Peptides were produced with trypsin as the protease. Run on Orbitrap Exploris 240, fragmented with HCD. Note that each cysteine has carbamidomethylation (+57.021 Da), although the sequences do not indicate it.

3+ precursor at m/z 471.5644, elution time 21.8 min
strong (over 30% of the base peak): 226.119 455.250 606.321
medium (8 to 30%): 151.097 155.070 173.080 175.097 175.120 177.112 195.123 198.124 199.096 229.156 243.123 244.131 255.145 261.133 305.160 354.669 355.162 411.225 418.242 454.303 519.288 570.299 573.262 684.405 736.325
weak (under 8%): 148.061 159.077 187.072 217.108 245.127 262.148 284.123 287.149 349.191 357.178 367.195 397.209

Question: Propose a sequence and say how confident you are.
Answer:
- ADSKGNYASTGVSR [near certain, 99%]

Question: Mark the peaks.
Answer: 175.120 [y1], 262.148 [y2], 418.242 [y4], 519.288 [y5], 606.321 [y6], 570.299 [y11++], 187.072 [b2], 573.262 [b6], 736.325 [b7], 245.127 [y2-NH3], 159.077 [a2], 226.119 [GVS-H2O internal], 244.131 [GVS internal]

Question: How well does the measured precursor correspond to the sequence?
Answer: The m/z calculates to 471.5637, so the error is +1.6 ppm.

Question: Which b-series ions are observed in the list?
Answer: b2, b6 and b7.

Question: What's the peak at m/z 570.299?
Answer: The signal at m/z 570.299 is annotated y11++: the last 11 residues (KGNYASTGVSR), charge 2+.